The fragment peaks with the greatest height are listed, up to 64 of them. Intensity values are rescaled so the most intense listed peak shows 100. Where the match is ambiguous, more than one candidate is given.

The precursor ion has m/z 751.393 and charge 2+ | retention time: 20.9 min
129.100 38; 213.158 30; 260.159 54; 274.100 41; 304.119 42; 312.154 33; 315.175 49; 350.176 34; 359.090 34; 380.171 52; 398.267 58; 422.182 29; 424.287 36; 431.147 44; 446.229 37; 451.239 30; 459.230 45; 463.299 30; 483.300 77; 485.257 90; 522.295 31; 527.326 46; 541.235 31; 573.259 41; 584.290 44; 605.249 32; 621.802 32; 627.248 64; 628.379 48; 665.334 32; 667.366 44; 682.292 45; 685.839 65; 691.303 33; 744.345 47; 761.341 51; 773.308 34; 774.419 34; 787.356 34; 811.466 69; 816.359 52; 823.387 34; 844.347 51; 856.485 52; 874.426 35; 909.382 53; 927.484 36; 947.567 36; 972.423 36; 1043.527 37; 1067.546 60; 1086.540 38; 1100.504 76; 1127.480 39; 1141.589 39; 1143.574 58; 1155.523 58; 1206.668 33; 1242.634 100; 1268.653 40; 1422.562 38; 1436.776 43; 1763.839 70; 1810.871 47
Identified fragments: y2 +QL at 260.159; y7 at 761.341; y8 +L at 874.426; b4 at 398.267; b5 +E at 527.326; b6 +T at 628.379; b8 +LD at 856.485; b10 +ED at 1100.504; b12 +AA at 1242.634; b12 2+ at 621.802; b13 2+ +Q at 685.839; y10-H2O at 1086.540; a2 at 129.100; internal DEDA at 431.147
Proposed peptide: VGKLETLDEDAAQL
Estimated confidence: 0.99
PTMs: none
Calculated mass: 1500.7672 Da
Bond coverage: 8 of 13
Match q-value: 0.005
Protein's organism: Homo sapiens
Observed mass: 1500.771 Da

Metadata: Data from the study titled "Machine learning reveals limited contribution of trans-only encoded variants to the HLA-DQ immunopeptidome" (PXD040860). Species: Homo sapiens. Conditions of this sample: run type: fraction series; strain: IHW09093; material: HLA-homozygous B lymphoblastoid cells; medium: RPMI with 15% fetal bovine serum and sodium pyruvate; extract: HLA-DQ-bound peptides (SPVL3 antibody affinity eluate); fraction: RP-HPLC fraction 21. These are peptides measured without any protease digest. The data come from TripleTOF 5600.